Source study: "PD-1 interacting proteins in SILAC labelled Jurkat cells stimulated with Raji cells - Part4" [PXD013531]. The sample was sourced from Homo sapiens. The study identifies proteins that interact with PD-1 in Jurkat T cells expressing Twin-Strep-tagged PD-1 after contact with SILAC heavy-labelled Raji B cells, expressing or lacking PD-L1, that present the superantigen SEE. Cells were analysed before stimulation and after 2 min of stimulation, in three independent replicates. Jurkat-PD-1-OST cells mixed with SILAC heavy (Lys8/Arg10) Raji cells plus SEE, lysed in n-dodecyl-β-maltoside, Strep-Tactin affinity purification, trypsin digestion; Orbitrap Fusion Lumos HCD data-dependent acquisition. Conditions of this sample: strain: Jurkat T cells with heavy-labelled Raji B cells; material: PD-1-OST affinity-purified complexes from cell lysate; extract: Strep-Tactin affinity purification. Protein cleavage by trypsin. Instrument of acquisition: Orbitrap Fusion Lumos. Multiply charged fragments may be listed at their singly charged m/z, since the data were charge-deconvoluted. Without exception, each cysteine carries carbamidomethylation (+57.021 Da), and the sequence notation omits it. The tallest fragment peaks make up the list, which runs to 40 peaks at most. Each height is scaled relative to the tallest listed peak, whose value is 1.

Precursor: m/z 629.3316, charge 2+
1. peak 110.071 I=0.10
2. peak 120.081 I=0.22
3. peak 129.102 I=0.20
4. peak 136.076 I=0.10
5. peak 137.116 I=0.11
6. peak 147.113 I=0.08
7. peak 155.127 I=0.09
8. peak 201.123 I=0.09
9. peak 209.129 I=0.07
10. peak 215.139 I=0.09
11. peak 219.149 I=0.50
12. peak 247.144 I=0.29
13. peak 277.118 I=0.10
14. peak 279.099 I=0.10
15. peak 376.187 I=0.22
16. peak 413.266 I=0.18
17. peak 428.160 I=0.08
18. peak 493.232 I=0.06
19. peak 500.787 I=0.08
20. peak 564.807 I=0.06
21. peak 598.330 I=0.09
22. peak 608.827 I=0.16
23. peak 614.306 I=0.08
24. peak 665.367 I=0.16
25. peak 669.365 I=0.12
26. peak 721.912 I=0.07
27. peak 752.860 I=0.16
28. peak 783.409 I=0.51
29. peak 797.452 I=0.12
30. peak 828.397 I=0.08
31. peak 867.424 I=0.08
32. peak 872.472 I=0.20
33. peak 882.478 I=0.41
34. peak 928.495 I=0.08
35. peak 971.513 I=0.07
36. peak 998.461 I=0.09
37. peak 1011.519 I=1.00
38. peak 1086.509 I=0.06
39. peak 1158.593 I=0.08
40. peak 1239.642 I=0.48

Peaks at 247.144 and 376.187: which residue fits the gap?
Gap 129.043: glutamate (E), residue mass 129.043.

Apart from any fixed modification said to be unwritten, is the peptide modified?
Yes. To report: a heavy SILAC label on K11.

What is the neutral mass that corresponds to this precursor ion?
1256.649 Da, i.e. (m/z − 1.00728) × 2.

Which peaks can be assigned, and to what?
y1 (155.127); y5 (598.330); y6 (669.365); y7 (783.409); y8 (882.478); y9 (1011.519); y10 (1158.593); b2 (247.144); b3 (376.187); y1-18 (137.116); b10-17 (1086.509); a2 (219.149); int(FE) (277.118); immonium F (120.081)

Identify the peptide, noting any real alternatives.
#1 VFEVNASNLEK[+8.0142], probability 99%